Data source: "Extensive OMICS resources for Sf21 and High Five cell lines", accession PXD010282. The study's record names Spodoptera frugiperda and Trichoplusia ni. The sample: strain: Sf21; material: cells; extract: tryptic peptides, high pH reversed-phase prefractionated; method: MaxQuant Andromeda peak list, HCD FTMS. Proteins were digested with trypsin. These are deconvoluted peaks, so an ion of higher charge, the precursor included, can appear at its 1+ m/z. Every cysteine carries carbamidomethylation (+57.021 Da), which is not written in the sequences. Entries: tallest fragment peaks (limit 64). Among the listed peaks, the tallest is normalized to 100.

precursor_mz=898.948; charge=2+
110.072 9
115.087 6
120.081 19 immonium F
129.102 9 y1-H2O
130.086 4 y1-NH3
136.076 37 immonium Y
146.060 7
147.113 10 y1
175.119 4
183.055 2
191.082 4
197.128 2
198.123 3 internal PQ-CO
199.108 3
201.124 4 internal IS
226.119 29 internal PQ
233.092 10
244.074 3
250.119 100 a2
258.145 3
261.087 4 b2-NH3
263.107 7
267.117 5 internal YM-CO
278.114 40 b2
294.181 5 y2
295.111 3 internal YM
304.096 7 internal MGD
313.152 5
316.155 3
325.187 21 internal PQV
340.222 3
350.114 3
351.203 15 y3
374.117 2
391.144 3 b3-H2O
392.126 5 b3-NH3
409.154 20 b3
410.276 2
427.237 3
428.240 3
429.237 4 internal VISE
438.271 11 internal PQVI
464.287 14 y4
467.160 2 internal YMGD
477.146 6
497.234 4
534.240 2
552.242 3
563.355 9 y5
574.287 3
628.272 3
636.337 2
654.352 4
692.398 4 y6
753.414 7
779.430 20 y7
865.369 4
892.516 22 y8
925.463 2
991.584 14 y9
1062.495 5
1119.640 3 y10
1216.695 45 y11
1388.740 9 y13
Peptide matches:
- NYMGDPQVISEVLGFK | 0.99
Chemical formula: C81H125N19O25S
Theoretical neutral mass: 1795.8815 Da
Backbone bonds with an ion: 13 of 15
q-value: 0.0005